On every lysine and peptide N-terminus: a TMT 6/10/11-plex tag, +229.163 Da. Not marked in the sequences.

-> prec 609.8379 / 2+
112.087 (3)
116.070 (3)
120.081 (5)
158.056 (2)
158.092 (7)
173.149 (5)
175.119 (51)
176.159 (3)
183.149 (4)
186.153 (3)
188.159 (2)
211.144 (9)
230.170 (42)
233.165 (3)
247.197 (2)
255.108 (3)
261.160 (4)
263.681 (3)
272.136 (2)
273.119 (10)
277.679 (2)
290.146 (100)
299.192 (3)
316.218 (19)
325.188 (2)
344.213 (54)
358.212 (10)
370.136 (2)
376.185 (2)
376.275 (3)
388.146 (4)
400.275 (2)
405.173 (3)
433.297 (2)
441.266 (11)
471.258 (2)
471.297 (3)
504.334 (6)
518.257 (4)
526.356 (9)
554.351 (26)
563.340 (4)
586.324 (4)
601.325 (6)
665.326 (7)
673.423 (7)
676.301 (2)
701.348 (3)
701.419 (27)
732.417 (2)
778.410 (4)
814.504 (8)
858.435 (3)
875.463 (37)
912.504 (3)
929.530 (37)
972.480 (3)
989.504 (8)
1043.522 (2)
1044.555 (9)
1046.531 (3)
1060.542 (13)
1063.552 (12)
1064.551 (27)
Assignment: NPLFLDDR (prob. 99%)
Modifications: only the fixed ones; Formula: C52[13C]4H88N13[15N]O16; Monoisotopic mass: 1217.6607 Da; Share of listed intensity explained: 81%; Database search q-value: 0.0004; Neutral mass: 1217.661 Da
Ion assignments:
175.119 → y1
290.146 → y2
405.173 → y3
518.257 → y4
665.326 → y5
778.410 → y6
875.463 → y7
344.213 → b1
441.266 → b2
554.351 → b3
701.419 → b4
814.504 → b5
929.530 → b6
1044.555 → b7
158.092 → y1-NH3
272.136 → y2-H2O
273.119 → y2-NH3
388.146 → y3-NH3
858.435 → y7-NH3
912.504 → b6-NH3
316.218 → a1
526.356 → a3
673.423 → a4
601.325 → parent-NH3++
183.149 → int(PL-CO)
211.144 → int(PL)
233.165 → int(LF-CO)
261.160 → int(LF)
358.212 → int(PLF)
376.185 → int(FLD)
471.297 → int(PLFL)
586.324 → int(PLFLD)
701.348 → int(PLFLDD)
112.087 → immonium R-NH3
120.081 → immonium F
230.170 → cleaved tag

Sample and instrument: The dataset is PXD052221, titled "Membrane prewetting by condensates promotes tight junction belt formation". Organism(s): Canis lupus familiaris. Conditions of this sample: strain: MDCK-II. Enzyme used for proteolysis: trypsin. Run on Orbitrap Fusion Lumos.